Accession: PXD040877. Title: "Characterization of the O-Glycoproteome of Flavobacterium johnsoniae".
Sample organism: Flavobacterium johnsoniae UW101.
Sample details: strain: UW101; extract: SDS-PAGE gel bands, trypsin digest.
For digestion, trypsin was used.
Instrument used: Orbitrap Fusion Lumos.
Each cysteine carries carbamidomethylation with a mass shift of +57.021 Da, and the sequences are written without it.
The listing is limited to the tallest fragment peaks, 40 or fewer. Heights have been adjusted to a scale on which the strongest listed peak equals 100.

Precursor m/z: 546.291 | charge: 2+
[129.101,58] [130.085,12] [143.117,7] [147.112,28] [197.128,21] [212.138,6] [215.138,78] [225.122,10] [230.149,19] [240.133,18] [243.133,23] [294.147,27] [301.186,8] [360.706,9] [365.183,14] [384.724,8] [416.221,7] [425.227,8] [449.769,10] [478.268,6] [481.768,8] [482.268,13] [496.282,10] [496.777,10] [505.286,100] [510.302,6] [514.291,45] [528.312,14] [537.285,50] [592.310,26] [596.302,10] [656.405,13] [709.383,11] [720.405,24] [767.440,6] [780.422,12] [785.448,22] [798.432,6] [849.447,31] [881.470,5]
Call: ELEKNLAM(ox)K
Assignment confidence: 99%
Mods: oxidation on M8
Chemical formula: C46H82N12O16S
Intensity explained: 74%
Bond coverage: 8 of 8
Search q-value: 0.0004
Protein match: Large ribosomal subunit assembly factor BipA (bipA, A5FA32)
Location: 336-344
Organism: Flavobacterium johnsoniae
Residues the ladder does not order: none
Peak labels: y1-H2O at 129.101, y1-NH3 at 130.085, y1 at 147.112, a2 at 215.138, b2-H2O at 225.122, y2-CH4SO at 230.149, b2 at 243.133, y2 at 294.147, y3-CH4SO at 301.186, y6^2 at 360.706, y3 at 365.183, y7-H2O^2 at 416.221, y7^2 at 425.227, y8-CH4SO^2 at 449.769, y4 at 478.268, y8^2 at 481.768, p-CH4SO^2 at 514.291, y5-CH4SO at 528.312, p-H2O^2 at 537.285, y5 at 592.310, b5-H2O at 596.302, y6-CH4SO at 656.405, b6-H2O at 709.383, y6 at 720.405, b7-H2O at 780.422, y7-CH4SO at 785.448, b7 at 798.432, y7 at 849.447, b8-CH4SO at 881.470